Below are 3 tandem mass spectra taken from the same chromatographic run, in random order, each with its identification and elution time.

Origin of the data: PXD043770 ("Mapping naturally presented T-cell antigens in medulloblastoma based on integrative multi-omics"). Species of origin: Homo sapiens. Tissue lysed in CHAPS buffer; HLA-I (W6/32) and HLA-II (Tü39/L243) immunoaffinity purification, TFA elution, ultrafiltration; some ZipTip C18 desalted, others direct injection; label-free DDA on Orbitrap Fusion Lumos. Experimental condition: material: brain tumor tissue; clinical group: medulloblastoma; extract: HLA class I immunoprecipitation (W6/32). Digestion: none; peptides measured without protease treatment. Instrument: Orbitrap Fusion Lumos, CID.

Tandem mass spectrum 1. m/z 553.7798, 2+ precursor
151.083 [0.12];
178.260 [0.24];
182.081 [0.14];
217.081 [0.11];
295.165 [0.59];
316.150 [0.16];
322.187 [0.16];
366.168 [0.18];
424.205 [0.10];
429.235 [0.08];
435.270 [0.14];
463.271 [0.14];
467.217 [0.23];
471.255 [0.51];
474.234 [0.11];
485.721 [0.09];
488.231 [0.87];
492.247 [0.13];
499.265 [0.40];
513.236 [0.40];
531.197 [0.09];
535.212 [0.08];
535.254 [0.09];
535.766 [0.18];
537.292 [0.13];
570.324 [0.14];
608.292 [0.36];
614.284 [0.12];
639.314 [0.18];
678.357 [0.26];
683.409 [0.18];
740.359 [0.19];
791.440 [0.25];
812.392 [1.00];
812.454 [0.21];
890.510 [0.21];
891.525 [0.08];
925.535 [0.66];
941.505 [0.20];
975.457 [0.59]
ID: HTIFPSEYL (99%)
Labelled peaks: 295.165 is y2 | 424.205 is y3 | 608.292 is y5 | 499.265 is b4 | 812.392 is b7 | 975.457 is b8 | 488.231 is b8++
Retention time: 68.3 min

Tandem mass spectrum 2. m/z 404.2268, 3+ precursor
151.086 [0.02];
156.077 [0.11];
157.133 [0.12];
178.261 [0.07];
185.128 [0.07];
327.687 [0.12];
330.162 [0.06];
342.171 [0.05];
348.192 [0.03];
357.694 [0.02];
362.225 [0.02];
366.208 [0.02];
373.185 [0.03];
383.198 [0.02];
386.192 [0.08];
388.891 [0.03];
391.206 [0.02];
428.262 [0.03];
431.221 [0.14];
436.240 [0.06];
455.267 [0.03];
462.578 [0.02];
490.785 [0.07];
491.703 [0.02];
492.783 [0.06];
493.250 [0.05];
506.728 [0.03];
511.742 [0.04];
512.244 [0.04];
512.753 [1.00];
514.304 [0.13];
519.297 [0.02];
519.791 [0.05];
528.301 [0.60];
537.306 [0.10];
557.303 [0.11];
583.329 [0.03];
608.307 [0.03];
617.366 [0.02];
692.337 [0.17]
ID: RIASEASRLAH (99%)
Labelled peaks: 156.077 is y1 | 583.329 is y5 | 327.687 is y6++ | 428.262 is b4 | 557.303 is b5 | 436.240 is b8++ | 492.783 is b9++ | 528.301 is b10++ | 519.297 is b10-H2O++ | 519.791 is b10-NH3++
Retention time: 24.2 min

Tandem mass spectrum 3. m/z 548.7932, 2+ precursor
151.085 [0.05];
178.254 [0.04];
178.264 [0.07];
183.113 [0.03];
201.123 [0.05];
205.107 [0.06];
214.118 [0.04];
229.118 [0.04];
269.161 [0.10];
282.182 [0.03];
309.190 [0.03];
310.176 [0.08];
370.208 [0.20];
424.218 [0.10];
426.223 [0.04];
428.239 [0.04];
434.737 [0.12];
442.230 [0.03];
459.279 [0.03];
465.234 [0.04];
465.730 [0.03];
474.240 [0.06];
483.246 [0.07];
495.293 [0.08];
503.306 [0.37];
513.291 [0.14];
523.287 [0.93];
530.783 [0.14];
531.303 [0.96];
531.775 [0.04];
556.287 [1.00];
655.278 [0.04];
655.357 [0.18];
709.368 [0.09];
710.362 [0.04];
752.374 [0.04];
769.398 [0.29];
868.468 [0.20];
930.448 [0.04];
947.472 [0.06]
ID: EVVNVWTHL (99%)
Labelled peaks: 269.161 is y2 | 370.208 is y3 | 556.287 is y4 | 655.357 is y5 | 769.398 is y6 | 868.468 is y7 | 434.737 is y7++ | 229.118 is b2 | 442.230 is b4 | 483.246 is b8++ | 752.374 is y6-NH3 | 426.223 is y7-NH3++ | 310.176 is b3-H2O | 424.218 is b4-H2O | 523.287 is b5-H2O | 709.368 is b6-H2O | 947.472 is b8-H2O | 474.240 is b8-H2O++ | 201.123 is a2 | 214.118 is VN internal
Retention time: 68.1 min